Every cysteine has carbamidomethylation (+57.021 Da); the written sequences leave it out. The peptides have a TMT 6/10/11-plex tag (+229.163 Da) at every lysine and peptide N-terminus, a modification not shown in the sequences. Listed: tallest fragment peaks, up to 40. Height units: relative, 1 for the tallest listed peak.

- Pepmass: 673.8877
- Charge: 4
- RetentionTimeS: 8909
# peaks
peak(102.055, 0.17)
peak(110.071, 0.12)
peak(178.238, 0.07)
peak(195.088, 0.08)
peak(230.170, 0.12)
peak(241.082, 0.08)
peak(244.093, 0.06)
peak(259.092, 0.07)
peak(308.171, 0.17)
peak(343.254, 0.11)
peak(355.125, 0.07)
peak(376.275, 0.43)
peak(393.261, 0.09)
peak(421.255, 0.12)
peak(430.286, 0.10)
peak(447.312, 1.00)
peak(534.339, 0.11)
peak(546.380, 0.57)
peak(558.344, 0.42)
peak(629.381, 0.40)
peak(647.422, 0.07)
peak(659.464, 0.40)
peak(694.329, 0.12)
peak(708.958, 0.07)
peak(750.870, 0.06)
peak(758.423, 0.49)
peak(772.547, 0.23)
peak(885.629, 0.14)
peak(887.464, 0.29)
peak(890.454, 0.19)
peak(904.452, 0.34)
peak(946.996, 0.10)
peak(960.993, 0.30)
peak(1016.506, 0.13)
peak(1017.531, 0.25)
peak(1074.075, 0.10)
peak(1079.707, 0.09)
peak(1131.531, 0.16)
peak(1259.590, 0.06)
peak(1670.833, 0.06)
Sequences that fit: {"ISQAEEEDQQLLGHLLLVAK": "99%"}
PTMs: only the fixed ones; Calculated mass: 2691.5213 Da; Share of listed intensity explained: 89%; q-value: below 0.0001; Order not fixed by the main ion series: Q10-L12
Interpreted peaks: 102.06 = immonium E | 110.07 = immonium H | 195.09 = internal-GH | 230.17 = intact tag | 241.08 = internal-EE-H2O | 244.09 = internal-DQ | 259.09 = internal-EE | 308.17 = internal-LGH | 343.25 = b(1) | 376.28 = y(1) | 421.26 = internal-LLGH | 430.29 = b(2) | 447.31 = y(2) | 546.38 = y(3) | 558.34 = b(3) | 629.38 = b(4) | 659.46 = y(4) | 708.96 = y(11)-NH3(2+) | 758.42 = b(5) | 772.55 = y(5) | 885.63 = y(6) | 887.46 = b(6) | 904.45 = b(14)(2+) | 960.99 = b(15)(2+) | 1016.51 = b(7) | 1017.53 = b(16)(2+) | 1074.08 = b(17)(2+) | 1079.71 = y(8) | 1131.53 = b(8) | 1259.59 = b(9) | 1670.83 = b(13)

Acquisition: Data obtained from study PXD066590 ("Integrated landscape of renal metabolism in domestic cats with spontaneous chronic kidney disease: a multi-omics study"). Species sampled: Felis catus. Experimental condition: material: kidney medulla. The protease here was trypsin. Measured on Orbitrap Fusion Lumos.